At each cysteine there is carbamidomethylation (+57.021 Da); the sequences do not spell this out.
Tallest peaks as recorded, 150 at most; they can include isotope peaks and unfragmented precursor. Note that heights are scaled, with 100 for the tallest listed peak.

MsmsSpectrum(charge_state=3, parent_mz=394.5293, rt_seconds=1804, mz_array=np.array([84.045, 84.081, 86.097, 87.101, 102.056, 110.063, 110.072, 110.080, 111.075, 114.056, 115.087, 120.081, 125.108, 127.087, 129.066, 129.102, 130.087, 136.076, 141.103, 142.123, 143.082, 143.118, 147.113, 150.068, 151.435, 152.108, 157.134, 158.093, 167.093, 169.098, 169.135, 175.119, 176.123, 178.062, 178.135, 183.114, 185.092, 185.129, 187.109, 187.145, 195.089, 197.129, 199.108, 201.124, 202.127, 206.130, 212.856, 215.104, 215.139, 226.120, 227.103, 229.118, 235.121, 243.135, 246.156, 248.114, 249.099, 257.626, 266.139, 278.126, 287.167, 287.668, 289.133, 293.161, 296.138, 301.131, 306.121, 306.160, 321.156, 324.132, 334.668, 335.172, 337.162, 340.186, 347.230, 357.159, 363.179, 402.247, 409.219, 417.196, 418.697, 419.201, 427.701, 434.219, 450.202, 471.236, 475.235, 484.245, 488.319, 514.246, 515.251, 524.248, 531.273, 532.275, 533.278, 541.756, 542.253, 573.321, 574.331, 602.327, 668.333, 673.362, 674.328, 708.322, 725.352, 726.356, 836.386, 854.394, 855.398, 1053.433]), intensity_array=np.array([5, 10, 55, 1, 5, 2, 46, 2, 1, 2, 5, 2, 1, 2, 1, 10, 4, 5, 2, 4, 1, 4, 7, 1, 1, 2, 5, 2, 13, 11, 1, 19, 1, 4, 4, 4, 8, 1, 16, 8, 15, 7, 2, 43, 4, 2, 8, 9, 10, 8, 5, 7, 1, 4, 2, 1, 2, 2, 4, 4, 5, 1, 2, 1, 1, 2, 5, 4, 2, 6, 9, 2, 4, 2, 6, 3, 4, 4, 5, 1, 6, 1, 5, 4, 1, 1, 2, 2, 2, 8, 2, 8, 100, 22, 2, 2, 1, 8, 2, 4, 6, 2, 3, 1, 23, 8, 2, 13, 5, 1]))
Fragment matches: 531.273 (y4) | 86.097 (imm L/I) | 110.072 (imm H) | 201.124 (int DL-CO) | 725.352 (y6) | 532.275 (y4 isotope) | 175.119 (y1) | 187.109 (a2) | 195.089 (int GH) | 167.093 (int GH-CO) | 854.394 (y7) | 215.139 (int LE-CO) | 215.104 (b2) | 334.668 (y5^2+) | 514.246 (b5) | 226.120 (int PQ) | 726.356 (y6 isotope) | 229.118 (int DL) | 324.132 (int EGH) | 418.697 (y7-H2O^2+) | 668.333 (y5) | 84.045 (imm E-H2O) | 427.701 (y7^2+) | 306.121 (int EGH-H2O) | 102.056 (imm E) | 855.398 (y7 isotope) | 306.160 (y2) | 434.219 (y3) | 266.139 (y4^2+) | 202.127 (int DL-CO isotope) | 243.135 (int LE) | 363.179 (y6^2+) | 357.159 (int PQM) | 836.386 (y7-H2O) | 289.133 (y2-NH3) | 533.278 (y4 2nd isotope) | 158.093 (y1-NH3) | 541.756 (y9^2+) | 475.235 (y8-H2O^2+) | 515.251 (b5 isotope) | 335.172 (y5^2+ isotope) | 484.245 (y8^2+) | 257.626 (y4-NH3^2+) | 419.201 (y7-H2O^2+ isotope) | 111.075 (imm H isotope) | 87.101 (imm L/I isotope) | 708.322 (y6-NH3) | 542.253 (y9^2+ isotope) | 235.121 (int HP) | 176.123 (y1 isotope) | 417.196 (y3-NH3)
Likeliest peptide: VDLEGHPQMR
Posterior probability: 99%
Molecular formula: C49H80N16O16S
Calculated mass: 1180.5659 Da
Error: +0.2 ppm
Cleavages seen: 9 of 9
Taxon: Dreissena polymorpha
Precursor neutral mass: 1180.566 Da
Order taken from the database: none

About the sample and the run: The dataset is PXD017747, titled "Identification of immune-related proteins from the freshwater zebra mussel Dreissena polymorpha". Derived from Dreissena polymorpha. Protein cleavage by trypsin. Source instrument: Q Exactive HF.